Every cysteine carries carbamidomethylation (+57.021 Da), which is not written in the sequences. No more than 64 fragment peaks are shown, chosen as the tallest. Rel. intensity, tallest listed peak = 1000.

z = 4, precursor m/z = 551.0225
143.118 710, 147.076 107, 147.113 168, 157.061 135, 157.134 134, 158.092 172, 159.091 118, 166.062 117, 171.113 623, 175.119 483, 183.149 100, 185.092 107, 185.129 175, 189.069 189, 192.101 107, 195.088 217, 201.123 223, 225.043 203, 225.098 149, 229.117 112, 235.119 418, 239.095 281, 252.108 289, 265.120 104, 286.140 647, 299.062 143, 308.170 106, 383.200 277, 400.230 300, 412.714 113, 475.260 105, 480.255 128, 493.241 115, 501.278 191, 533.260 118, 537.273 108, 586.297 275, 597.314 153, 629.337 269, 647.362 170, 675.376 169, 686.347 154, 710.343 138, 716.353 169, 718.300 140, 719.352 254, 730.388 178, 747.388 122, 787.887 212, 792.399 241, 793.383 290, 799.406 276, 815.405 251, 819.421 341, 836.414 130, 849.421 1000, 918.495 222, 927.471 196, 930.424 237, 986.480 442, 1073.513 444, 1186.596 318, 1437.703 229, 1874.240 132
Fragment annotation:
y1 175.119
y3 400.230
y4 501.278
y5 629.337
y6 792.399
y7 849.421
y8 986.480
y9 1073.513
y10 1186.596
y13 1437.703
y13++ 719.352
y14++ 787.887
y15++ 836.414
b2 189.069
y1-NH3 158.092
y3-NH3 383.200
y13-H2O++ 710.343
int HGG 252.108
int GLD 286.140
int GHL 308.170
Likeliest peptide: MGLDLPHGGHLSHGYQTPQR
Reliability: 99%
Modifications: none
Molecular formula: C95H145N31O28S
Theoretical neutral mass: 2200.0596 Da
Error: +0.6 ppm
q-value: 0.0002
Protein match: Serine hydroxymethyltransferase (MMYC01_205731, A0A175W0X3)
Protein positions: 131-150
Residues whose order the peaks leave open: M1-G2, L3-L5, G8-H10, P18-Q19

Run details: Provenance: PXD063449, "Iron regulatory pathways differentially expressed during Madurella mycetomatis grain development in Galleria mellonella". Species: Madurella mycetomatis. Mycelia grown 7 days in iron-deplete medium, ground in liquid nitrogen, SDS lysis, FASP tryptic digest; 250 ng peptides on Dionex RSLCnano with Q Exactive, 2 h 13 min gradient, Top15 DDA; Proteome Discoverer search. Sample conditions: strain: MM55; material: mycelia; treatment: iron limitation; time: 7 days; medium: iron-deplete yeast nitrogen base with glucose and glutamine, pH 6.5; extract: SDS lysate, FASP tryptic digest. The peptides come from proteins digested with trypsin. The measurements used Q Exactive as the mass spectrometer and HCD for fragmentation.